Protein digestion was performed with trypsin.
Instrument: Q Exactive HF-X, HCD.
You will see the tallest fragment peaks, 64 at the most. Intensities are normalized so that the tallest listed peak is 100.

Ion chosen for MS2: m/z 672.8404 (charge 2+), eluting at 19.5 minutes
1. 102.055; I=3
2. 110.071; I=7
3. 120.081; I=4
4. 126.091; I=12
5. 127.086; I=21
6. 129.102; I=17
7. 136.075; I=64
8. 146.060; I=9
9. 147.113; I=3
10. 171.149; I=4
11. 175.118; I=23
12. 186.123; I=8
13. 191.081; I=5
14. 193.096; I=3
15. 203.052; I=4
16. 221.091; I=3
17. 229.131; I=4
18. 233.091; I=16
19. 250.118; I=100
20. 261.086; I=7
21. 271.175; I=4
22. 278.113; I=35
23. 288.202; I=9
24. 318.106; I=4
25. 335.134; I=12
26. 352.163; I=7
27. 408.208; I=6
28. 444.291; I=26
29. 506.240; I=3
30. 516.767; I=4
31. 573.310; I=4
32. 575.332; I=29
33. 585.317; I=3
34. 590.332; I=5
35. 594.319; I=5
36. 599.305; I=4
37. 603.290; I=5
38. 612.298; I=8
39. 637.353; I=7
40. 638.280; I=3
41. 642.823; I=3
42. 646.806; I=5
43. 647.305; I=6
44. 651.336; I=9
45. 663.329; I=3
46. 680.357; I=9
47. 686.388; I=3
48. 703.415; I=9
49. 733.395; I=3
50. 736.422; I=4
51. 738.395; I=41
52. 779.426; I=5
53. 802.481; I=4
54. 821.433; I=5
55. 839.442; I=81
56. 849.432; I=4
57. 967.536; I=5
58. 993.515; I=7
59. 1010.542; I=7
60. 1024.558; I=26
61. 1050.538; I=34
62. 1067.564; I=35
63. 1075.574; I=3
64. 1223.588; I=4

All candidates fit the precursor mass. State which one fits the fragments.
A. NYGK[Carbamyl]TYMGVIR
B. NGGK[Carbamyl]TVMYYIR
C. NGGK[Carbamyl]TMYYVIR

A, i.e. NYGK[Carbamyl]TYMGVIR.

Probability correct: 0.90
Peak identities: 250.118 (a2) | 839.442 (y7) | 136.075 (Imm-Y) | 738.395 (y6) | 1067.564 (y9) | 278.113 (b2) | 1050.538 (y9-NH3) | 575.332 (y5) | 444.291 (y4) | 175.118 (y1) | 335.134 (b3) | 288.202 (y2) | 261.086 (b2-NH3) | 1010.542 (y8) | 993.515 (y8-NH3) | 821.433 (y7-H2O) | 318.106 (b3-NH3) | 229.131 (internal GK[Carbamyl]) | 271.175 (y2-NH3) | 506.240 (b4) | 221.091 (internal YG) | 193.096 (internal YG-CO)